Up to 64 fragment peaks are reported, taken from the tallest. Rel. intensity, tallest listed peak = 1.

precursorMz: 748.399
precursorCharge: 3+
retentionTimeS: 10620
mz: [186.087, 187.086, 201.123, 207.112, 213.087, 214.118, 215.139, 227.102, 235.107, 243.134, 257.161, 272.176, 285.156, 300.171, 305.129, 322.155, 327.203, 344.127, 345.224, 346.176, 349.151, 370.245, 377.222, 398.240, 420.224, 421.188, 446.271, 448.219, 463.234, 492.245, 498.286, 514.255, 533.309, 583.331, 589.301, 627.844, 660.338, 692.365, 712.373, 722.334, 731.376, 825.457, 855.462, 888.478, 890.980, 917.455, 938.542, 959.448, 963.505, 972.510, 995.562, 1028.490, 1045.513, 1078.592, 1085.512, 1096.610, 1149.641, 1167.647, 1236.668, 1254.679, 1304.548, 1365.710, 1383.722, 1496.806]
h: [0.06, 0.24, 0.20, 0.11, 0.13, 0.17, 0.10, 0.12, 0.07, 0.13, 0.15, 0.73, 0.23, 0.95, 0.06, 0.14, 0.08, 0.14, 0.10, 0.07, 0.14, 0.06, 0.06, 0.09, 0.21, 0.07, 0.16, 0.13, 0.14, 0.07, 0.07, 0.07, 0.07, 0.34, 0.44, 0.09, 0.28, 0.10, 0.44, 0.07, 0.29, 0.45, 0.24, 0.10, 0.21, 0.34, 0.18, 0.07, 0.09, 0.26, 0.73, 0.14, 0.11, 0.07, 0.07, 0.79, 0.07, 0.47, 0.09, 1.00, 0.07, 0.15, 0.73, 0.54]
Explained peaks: 345.224: y3 +GIR; 446.271: y4 +T; 583.331: y5 +H; 712.373: y6 +E; 825.457: y7 +I; 938.542: y8 +L; 995.562: y9 +G; 498.286: y9^2; 1096.610: y10 +T; 1167.647: y11 +A; 1254.679: y12 +S; 627.844: y12^2; 1383.722: y13 +E; 692.365: y13^2; 1496.806: y14 +L; 855.462: y17^2 +GGV; 890.980: y18^2 +A; 972.510: y19^2 +Y; 300.171: b2 +IW; 463.234: b3 +Y; 1078.592: y10-H2O; 1149.641: y11-H2O; 1236.668: y12-H2O; 1365.710: y13-H2O; 963.505: y19-H2O^2; 272.176: a2; 186.087: AGG internal; 207.112: YA-CO internal; 214.118: GGV internal; 215.139: LE-CO internal; 235.107: YA internal; 243.134: LE internal; 285.156: AGGV internal; 327.203: GGVL internal; 349.151: YAGG internal; 421.188: WYA internal
Proposed peptides:
#1 IWYAGGVLESATGLIEHTGIR [almost certain]
Mods: none; Formula: C102H159N27O30; Monoisotopic mass: 2242.1746 Da; Intensity explained: 72%; Cleavages seen: 15 of 20; Protein's organism: Chlorobaculum tepidum; Residues whose order the peaks leave open: I1-W2, G5-V7, G19-R21

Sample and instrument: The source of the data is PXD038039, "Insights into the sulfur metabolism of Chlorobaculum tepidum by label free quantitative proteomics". Species sampled: Chlorobaculum tepidum TLS. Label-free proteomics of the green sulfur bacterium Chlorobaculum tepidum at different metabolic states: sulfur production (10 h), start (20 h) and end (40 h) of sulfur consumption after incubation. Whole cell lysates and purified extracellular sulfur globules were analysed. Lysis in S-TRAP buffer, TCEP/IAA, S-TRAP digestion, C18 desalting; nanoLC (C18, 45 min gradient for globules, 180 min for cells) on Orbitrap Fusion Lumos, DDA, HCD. Recorded for this sample: material: whole cell lysate; time: 20 hours post incubation. Peptides were produced with trypsin as the protease. MS/MS fragmentation: HCD.